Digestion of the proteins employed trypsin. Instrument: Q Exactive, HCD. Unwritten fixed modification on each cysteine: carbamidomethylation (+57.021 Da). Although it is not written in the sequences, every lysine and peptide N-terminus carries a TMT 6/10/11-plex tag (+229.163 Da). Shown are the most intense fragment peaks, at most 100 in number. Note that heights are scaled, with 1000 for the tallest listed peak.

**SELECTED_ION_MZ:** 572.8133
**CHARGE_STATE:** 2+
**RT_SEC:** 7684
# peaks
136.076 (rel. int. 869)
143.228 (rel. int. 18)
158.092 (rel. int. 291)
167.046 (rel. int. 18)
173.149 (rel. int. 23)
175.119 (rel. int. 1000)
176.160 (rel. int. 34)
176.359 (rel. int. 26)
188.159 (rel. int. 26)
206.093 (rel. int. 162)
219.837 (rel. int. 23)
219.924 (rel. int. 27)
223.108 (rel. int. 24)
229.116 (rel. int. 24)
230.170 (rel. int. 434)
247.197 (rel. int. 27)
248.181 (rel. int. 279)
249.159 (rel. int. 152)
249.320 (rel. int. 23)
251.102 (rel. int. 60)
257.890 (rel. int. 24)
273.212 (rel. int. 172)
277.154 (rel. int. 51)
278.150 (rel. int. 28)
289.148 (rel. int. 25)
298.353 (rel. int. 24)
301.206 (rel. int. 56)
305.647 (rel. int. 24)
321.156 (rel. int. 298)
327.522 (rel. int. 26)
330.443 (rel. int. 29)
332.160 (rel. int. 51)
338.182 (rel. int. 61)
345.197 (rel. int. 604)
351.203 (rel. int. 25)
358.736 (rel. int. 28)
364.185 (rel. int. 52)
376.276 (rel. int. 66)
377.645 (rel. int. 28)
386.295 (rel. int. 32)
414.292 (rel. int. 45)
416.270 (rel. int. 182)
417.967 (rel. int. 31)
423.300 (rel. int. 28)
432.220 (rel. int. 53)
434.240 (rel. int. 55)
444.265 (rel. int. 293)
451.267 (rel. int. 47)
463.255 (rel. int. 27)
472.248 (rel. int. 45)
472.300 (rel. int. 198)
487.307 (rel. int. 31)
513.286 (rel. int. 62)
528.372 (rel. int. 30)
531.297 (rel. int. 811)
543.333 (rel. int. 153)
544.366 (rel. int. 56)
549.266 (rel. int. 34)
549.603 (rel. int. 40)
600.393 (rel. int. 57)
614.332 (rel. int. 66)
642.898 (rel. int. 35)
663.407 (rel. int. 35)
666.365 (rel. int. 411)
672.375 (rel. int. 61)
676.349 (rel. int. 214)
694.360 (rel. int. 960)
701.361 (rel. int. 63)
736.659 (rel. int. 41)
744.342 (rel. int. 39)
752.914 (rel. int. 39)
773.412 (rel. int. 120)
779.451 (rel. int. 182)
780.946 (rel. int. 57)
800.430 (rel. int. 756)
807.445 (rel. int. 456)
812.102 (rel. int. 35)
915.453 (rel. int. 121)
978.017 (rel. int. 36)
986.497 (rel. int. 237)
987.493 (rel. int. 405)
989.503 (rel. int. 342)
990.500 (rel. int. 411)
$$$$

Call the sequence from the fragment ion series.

The precursor's neutral mass is 1143.612 Da, given m/z 572.8133 and charge 2+.

In the y series, reading runs from the C-terminus and begins at water plus a proton (19.018):
y1 175.119: +156.101 = R
y2 338.182: +163.063 = Y
y3 451.267: +113.085 = L/I
y4 614.332: +163.065 = Y
y5 701.361: +87.029 = S
y6 800.430: +99.069 = V
From the final y ion to the full peptide (MH+): 344.19 = D with the terminal +229.16

Stepping through the b ions from the N-terminus, beginning from a proton (1.007):
b1 345.197: +344.190 = D with the terminal +229.16
b2 444.265: +99.068 = V
b3 531.297: +87.032 = S
b4 694.360: +163.063 = Y
b5 807.445: +113.085 = L/I
MH+ less water exceeds the last b ion by 319.16, corresponding to perhaps R + Y (order unknown)

Matched peptide: DVSYLYR. Calculated mass: 1143.613 Da. The masses do not tell L from I, so that choice is not read from the ladders.

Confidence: 99%
What each peak is: 175.119 y1; 338.182 y2; 451.267 y3; 614.332 y4; 701.361 y5; 800.430 y6; 345.197 b1; 444.265 b2; 531.297 b3; 694.360 b4; 807.445 b5; 158.092 y1-NH3; 321.156 y2-NH3; 434.240 y3-NH3; 513.286 b3-H2O; 676.349 b4-H2O; 416.270 a2; 666.365 a4; 779.451 a5; 223.108 internal-SY-CO; 249.159 internal-YL-CO; 251.102 internal-SY; 277.154 internal-YL; 364.185 internal-SYL; 463.255 internal-VSYL; 136.076 immonium Y; 230.170 tag ion